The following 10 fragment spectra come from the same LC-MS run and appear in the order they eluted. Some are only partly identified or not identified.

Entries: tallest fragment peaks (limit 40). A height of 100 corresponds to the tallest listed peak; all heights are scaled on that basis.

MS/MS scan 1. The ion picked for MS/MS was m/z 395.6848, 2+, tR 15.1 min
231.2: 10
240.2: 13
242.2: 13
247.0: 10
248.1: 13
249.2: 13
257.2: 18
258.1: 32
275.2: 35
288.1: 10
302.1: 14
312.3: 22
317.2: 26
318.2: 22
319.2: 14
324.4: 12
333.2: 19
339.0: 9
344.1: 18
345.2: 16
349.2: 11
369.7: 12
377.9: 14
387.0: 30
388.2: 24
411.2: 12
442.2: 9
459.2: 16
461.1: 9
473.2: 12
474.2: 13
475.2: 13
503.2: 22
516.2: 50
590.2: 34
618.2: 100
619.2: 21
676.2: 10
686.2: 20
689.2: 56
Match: NC[+57.0215]GNGLR
Confidence: 90%
Not ruled out: none in contention
Backbone bonds with an ion: 5 of 6
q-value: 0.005
Protein's organism: Bacillus subtilis
Order not shown by the fragments: L6-R7
What each peak is:
ion	m/z
a(2)	247.0
b(2)	275.2
y(2)	288.1
y(3)	345.2
precursor-H2O++	387.0
y(4)	459.2
b(5)	503.2
y(5)	516.2
y(6)	676.2

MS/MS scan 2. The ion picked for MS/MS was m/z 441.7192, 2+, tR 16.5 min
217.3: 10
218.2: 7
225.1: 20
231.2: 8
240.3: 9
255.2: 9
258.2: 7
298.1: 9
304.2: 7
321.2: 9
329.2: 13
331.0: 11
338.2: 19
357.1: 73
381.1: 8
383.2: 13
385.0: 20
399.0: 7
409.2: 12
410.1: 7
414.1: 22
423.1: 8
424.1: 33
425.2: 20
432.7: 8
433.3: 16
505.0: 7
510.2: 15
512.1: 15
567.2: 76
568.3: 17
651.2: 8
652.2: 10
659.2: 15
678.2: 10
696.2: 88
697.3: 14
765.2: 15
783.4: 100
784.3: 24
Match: VSEGTAYR
Confidence: 98%
Not ruled out: none in contention
Backbone bonds with an ion: 6 of 7
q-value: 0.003
Protein's organism: Bacillus subtilis
Order not shown by the fragments: Y7-R8
What each peak is:
ion	m/z
b(3)-H2O	298.1
y(2)-NH3	321.2
y(2)	338.2
y(3)	409.2
precursor-H2O++	432.7
y(4)	510.2
y(5)	567.2
y(5) 13C	568.3
y(6)-H2O	678.2
y(6)	696.2
y(6) 13C	697.3
y(7)	783.4
y(7) 13C	784.3

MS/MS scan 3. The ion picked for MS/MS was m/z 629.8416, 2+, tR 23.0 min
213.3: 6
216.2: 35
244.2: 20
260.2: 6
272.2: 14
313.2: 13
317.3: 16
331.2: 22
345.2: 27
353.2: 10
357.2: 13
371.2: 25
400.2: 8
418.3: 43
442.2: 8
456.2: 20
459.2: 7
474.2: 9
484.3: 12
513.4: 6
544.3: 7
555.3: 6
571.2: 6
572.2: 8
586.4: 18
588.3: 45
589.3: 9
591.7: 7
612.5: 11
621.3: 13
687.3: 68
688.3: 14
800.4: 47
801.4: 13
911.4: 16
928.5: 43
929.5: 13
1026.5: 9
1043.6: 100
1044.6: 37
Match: unknown

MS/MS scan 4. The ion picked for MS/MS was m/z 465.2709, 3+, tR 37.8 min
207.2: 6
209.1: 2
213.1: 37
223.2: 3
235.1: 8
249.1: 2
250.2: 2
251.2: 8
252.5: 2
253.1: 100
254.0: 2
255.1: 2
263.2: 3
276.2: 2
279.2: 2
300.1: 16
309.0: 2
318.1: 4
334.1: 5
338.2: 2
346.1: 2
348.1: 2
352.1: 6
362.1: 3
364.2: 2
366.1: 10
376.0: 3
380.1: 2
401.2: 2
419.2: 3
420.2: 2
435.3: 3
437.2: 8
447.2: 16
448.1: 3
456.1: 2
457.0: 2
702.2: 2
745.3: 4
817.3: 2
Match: no confident match

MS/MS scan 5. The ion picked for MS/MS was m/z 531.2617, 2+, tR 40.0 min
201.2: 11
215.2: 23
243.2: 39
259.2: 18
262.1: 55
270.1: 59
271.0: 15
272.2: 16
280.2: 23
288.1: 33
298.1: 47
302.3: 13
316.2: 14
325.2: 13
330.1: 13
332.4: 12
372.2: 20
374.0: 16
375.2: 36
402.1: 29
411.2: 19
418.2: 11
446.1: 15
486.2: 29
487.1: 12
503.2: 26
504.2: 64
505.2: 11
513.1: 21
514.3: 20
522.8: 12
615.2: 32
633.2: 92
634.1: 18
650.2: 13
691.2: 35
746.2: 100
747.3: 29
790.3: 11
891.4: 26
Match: EWLEELDK
Confidence: 90%
Not ruled out: none in contention
Backbone bonds with an ion: 5 of 7
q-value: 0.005
Protein's organism: Bacillus subtilis
Order not shown by the fragments: E1-W2, D7-K8
What each peak is:
ion	m/z
y(2)	262.1
a(2)	288.1
b(2)-H2O	298.1
b(2)	316.2
y(3)	375.2
b(3)-H2O	411.2
y(4)-H2O	486.2
y(4)	504.2
y(4) 13C	505.2
y(5)	633.2
y(5) 13C	634.1
y(6)	746.2
y(6) 13C	747.3

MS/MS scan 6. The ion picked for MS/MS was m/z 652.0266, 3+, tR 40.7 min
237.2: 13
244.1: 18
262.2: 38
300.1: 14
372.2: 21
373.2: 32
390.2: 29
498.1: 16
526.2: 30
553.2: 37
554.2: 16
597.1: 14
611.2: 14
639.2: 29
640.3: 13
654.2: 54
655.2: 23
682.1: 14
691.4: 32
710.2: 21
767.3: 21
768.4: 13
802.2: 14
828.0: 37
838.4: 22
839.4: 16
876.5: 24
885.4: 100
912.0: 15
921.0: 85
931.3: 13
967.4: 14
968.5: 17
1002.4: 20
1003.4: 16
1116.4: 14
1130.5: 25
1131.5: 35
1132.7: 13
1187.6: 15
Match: not identified

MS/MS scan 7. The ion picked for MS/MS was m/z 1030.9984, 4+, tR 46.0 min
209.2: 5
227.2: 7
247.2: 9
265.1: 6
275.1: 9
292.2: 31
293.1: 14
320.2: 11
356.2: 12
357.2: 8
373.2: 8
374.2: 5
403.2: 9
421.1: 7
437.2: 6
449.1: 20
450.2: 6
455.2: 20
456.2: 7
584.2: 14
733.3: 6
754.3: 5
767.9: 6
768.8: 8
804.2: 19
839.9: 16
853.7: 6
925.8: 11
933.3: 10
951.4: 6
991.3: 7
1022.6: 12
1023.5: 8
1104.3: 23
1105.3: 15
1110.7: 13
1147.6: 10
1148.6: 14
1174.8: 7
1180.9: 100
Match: YKYEPLSQGFLHAAPPDIYRNPDDADTLESANEIDR
Confidence: 90%
Not ruled out: none in contention
Backbone bonds with an ion: 9 of 35
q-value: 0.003
Protein's organism: Bacillus subtilis
Order not shown by the fragments: Y1-K2, P5-A13, A14-D17, I18-D26, T27-L28, S30-E33, I34-R36
What each peak is:
ion	m/z
b(2)-NH3	275.1
b(2)	292.2
y(3)	403.2
b(3)-H2O	437.2
b(3)	455.2
b(3) 13C	456.2
b(4)	584.2
b(13)++	767.9
y(7)	804.2
y(8)	933.3
b(8)-H2O	991.3
y(19)++	1104.3
y(10)	1147.6

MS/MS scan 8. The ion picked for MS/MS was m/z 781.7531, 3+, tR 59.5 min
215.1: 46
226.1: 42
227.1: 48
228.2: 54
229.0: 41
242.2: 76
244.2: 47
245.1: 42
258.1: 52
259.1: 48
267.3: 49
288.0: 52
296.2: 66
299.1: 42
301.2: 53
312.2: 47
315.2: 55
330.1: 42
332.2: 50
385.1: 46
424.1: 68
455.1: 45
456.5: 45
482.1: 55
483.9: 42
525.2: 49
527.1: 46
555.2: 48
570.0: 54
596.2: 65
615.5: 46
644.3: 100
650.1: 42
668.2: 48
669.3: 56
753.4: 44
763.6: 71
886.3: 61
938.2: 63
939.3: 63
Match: unidentified

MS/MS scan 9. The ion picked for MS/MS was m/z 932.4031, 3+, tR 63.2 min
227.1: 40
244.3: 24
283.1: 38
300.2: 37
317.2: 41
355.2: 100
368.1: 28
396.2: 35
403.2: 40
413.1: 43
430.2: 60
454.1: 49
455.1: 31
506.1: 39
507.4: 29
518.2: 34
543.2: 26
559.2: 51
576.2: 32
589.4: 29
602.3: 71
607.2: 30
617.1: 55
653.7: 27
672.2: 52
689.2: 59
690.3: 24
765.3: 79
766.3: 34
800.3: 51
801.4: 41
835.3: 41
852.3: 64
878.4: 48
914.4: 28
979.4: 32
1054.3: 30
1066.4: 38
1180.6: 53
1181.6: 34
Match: unassigned

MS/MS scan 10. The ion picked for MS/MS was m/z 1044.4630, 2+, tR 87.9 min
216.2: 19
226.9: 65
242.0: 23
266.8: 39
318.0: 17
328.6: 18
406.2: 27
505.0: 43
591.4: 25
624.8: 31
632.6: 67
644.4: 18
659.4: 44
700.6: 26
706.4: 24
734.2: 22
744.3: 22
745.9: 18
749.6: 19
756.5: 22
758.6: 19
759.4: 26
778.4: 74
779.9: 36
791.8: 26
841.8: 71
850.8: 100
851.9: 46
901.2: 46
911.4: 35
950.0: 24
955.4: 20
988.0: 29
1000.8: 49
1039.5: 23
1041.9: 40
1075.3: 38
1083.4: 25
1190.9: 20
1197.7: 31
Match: unknown

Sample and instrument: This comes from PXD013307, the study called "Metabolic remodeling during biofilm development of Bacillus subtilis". The material is from Bacillus subtilis subsp. subtilis NCIB 3610 = ATCC 6051 = DSM 10. The sample: strain: NCIB 3610; material: pellicle biofilm cells; time: 32 h. Digestion was done with trypsin. Ions fragmented via HCD. Fragment masses are of low resolution, good to about 0.5 m/z.